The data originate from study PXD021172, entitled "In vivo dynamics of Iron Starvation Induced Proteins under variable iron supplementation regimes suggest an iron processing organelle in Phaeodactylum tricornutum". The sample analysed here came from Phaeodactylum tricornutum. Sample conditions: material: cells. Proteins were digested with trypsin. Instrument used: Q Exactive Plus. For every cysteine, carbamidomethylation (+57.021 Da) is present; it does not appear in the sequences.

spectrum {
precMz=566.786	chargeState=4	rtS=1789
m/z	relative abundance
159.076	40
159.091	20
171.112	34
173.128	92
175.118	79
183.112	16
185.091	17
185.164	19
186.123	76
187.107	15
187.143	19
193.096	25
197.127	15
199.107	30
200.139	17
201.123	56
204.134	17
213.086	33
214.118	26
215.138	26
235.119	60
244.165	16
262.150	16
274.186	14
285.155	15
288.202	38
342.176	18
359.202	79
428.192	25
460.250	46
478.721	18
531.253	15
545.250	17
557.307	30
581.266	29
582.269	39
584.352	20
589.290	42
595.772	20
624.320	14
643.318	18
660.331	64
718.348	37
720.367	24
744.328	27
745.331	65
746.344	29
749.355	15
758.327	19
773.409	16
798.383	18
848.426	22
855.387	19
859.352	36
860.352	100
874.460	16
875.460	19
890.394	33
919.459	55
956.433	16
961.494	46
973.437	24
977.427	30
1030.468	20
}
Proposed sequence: TPDVDNAKDPHISTLAETPSR
Certainty: very strong, 99%
Also possible: -
PTMs: none
Chemical formula: C95H154N28O36
Calculated mass: 2263.1081 Da
Explained intensity: 29%
Cleavages seen: 12 of 20
From protein: Domain of unknown function at the cortex 1 domain-containing protein (PHATRDRAFT_48211, B7G6C7)
Residues: 65-85
Taxon: Phaeodactylum tricornutum
Observed mass: 2263.115 Da
Order taken from the database: T1-P2, D3-D9, P10-H11
Peaks accounted for: y1+ 175.118, y2+ 262.150, y3+ 359.202, y4+ 460.250, y5+ 589.290, y6+ 660.331, y7+ 773.409, y8+ 874.460, y9+ 961.494, b2+ 199.107, b9+ 956.433, b9++ 478.721, b11++ 595.772, b14++ 746.344, y3-NH3+ 342.176, b12-H2O++ 643.318, a2+ 171.112